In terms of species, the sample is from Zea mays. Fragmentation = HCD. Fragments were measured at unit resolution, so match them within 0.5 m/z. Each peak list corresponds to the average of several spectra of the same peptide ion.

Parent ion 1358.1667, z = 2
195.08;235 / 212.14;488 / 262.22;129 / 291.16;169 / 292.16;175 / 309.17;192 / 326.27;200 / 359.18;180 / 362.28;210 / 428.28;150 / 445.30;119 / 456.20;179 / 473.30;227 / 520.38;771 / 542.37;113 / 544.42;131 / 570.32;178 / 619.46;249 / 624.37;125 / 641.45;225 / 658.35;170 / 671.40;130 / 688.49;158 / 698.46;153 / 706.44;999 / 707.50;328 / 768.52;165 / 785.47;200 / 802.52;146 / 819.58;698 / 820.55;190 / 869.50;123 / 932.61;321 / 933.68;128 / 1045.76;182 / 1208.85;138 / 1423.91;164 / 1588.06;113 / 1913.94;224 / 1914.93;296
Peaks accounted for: y4 at 362.28; y6 +GT at 520.38; y7 +V at 619.46; y8 +S at 706.44; y9 +I at 819.58; y10 +I at 932.61; y11 +L at 1045.76; y12 +Y at 1208.85; y14 +TN at 1423.91; y18 at 1913.94; b2 +NP at 212.14; b3 +N at 326.27; b4 +F at 473.30; b6 +NA at 658.35; y8-H2O at 688.49; b2-NH3 at 195.08; b3-NH3 at 309.17; b4-NH3 at 456.20; b5-NH3 at 570.32; b6-NH3 at 641.45; b7-NH3 at 698.46; b8-NH3 at 785.47; a4 or y5-H2O at 445.30; b8 or y9-NH3 at 802.52; y8 isotope at 707.50; y9 isotope at 820.55; y10 isotope at 933.68; y18 isotope at 1914.93
Peptide call: NPNFNAGSPTEYTNYLIISVGTGSAK, probability 0.99
Molecular formula: C120H183N31O41 | Theoretical neutral mass: 2714.3188 Da | Share of listed intensity explained: 82% | Residues the ladder does not order: N1-P2, N5-A6, G7-S8, P9-Y12, T13-N14, G21-T22, G23-K26